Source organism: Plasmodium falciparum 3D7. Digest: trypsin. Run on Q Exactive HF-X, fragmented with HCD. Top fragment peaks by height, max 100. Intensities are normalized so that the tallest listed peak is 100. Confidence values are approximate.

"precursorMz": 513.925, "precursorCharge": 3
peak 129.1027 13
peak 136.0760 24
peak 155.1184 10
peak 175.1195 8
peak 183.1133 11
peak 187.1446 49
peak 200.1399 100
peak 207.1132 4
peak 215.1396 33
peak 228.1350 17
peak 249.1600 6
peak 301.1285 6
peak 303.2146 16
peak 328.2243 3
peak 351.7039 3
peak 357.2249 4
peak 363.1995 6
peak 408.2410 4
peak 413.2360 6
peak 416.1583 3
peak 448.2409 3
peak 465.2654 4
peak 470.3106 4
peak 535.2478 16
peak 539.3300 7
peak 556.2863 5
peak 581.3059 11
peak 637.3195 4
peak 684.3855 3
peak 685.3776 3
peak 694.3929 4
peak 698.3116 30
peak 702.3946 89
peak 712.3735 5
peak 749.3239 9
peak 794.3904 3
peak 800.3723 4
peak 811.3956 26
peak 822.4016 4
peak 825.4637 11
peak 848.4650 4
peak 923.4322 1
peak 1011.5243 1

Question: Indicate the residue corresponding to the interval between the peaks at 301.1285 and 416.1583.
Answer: That is a gap of 115.0298, so it matches aspartate (D) (residue mass 115.0269).

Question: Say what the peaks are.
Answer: 175.12 is y_1 +R | 303.21 is y_2 +K | 581.31 is y_4 +YD | 694.39 is y_5 +I | 848.47 is y_7 +GP | 1011.52 is y_8 +Y | 301.13 is b_2 +YH | 416.16 is b_3 +D | 749.32 is b_6 +LYG | 136.08 is Y immonium

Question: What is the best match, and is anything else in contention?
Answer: YHDLYGPIYDKR
How sure: 0.99